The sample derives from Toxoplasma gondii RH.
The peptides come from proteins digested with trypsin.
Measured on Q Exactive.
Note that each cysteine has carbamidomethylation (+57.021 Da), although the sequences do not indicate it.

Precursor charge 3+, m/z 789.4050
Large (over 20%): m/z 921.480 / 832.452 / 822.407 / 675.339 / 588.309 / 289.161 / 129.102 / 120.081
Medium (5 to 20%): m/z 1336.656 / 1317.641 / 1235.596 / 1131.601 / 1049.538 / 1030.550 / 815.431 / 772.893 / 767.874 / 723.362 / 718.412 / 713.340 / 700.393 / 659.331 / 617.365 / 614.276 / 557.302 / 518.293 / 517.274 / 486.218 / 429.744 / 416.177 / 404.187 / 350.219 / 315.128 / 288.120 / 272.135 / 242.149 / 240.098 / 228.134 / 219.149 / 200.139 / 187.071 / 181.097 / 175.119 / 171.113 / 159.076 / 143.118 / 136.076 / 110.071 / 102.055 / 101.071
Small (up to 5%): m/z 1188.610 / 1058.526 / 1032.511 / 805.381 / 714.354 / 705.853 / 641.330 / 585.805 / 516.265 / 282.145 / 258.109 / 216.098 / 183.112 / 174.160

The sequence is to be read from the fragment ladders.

The precursor, m/z 789.4050 with charge state 3+, has neutral mass 2365.193 Da.

From a start of water plus a proton (19.018), the y ions read from the C-terminal end:
y1 175.119: +156.101 = R
y2 289.161: +114.042 = N
y3 404.187: +115.026 = D
y4 517.274: +113.087 = L/I
y5 588.309: +71.035 = A
y6 675.339: +87.030 = S
y7 822.407: +147.068 = F
y8 921.480: +99.073 = V
y9 1049.538: +128.058 = Q
y11 1235.596: +186.058 = a gap that may be A + D, or E + G (this step gives no order)
y12 1336.656: +101.060 = T
From the end of the y ladder to the whole peptide (MH+): 1029.54 = unidentified residues

b ions read from the N-terminal end; the starting point is a proton (1.007):
b? 518.293: +517.286 = unidentified residues
b? 617.365: +99.072 = V
b? 718.412: +101.047 = T
b? 832.452: +114.040 = N
b? 1030.550: +198.098 = a gap that may be P + T (this step gives no order)
b? 1131.601: +101.051 = T
b? 1188.610: +57.009 = G

From b 1188.610, y 1049.538 and the neutral mass: 129.06 = E

So far the sequence reads {517.286}VTN{198.098}TGEQVFSALDNR, with masses in place of the unread parts. Leu and Ile weigh the same, so both are written L.

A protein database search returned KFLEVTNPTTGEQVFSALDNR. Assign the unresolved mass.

517.286 Da is KFLE, whose residues add up to 517.290.
198.098 Da is PT, whose residues add up to 198.100.
The whole peptide comes to 2365.191 Da, against 2365.193 measured.

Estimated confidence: firm, 99%
Ions assigned:
y(1)+: 175.119
y(2)+: 289.161
y(3)+: 404.187
y(4)+: 517.274
y(5)+: 588.309
y(6)+: 675.339
y(7)+: 822.407
y(8)+: 921.480
y(9)+: 1049.538
y(11)+: 1235.596
y(12)+: 1336.656
y(14)++: 767.874
b(4)+: 518.293
b(5)+: 617.365
b(6)+: 718.412
b(7)+: 832.452
b(9)+: 1030.550
b(10)+: 1131.601
b(11)+: 1188.610
b(12)++: 659.331
b(13)++: 723.362
b(14)++: 772.893
y(2)-NH3+: 272.135
y(7)-NH3+: 805.381
y(9)-NH3+: 1032.511
y(9)-H2O++: 516.265
b(6)-H2O+: 700.393
b(7)-NH3+: 815.431
b(10)-H2O++: 557.302
b(11)-H2O++: 585.805
b(13)-H2O++: 714.354
internal-TG: 159.076
internal-GE: 187.071
internal-QV-CO: 200.139
internal-TN: 216.098
internal-QV: 228.134
internal-EQ-H2O: 240.098
internal-EQ: 258.109
internal-TGE: 288.120
internal-GEQ: 315.128
internal-TGEQ: 416.177
internal-PTTGE: 486.218
internal-PTTGEQ: 614.276
imm Q: 101.071
imm E: 102.055
imm F: 120.081